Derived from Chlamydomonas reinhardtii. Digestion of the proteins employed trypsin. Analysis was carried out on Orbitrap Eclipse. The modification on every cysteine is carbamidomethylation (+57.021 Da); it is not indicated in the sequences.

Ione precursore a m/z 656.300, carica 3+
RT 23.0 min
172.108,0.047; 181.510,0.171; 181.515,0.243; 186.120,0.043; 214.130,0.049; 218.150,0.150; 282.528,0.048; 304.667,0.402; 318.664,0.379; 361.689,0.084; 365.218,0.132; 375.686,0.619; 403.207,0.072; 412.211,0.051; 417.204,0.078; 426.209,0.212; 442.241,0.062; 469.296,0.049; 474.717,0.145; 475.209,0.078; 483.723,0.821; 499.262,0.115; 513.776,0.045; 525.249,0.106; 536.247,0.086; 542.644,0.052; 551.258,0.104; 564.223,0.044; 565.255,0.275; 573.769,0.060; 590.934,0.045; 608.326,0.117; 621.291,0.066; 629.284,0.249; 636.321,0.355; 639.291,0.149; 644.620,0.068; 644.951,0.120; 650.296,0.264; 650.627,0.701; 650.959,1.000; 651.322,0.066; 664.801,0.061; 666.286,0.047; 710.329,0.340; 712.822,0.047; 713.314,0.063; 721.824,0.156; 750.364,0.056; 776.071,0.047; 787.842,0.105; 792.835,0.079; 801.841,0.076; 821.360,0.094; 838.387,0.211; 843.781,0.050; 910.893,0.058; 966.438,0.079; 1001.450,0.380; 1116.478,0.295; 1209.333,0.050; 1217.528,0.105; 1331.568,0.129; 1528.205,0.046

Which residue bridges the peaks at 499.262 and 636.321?
The residue matching the gap of 137.059 is histidine (H), residue mass 137.059.

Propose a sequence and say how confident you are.
GREVGHNTDYQANCFAK
Certainty: secure, 99%

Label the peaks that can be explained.
y2 218.150, y3 365.218, y4 525.249, y5 639.291, y6 710.329, y7 838.387, y8 1001.450, y9 1116.478, y10 1217.528, y11 1331.568, y11(2+) 666.286, b2 214.130, b4 442.241, b5 499.262, b6 636.321, b6(2+) 318.664, b7 750.364, b7(2+) 375.686, b8(2+) 426.209, b9 966.438, b9(2+) 483.723, b10(2+) 565.255, b11(2+) 629.284, b12(2+) 664.801, b13(2+) 721.824, b14(2+) 801.841, b16(2+) 910.893, y7-17 821.360, b8-18(2+) 417.204, b9-18(2+) 474.717, b9-17(2+) 475.209, b13-18(2+) 712.822, b13-17(2+) 713.314, b14-18(2+) 792.835, a6 608.326, precursor-18(3+) 650.296, precursor-17(3+) 650.627, precursor-17(3+) isotope 650.959

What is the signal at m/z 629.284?
m/z 629.284 corresponds to b11(2+), i.e. the first 11 residues (GREVGHNTDYQ), charge 2+.

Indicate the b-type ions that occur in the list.
b2, b4, b5, b6, b7, b8, b9, b10, b11, b12, b13, b14 and b16.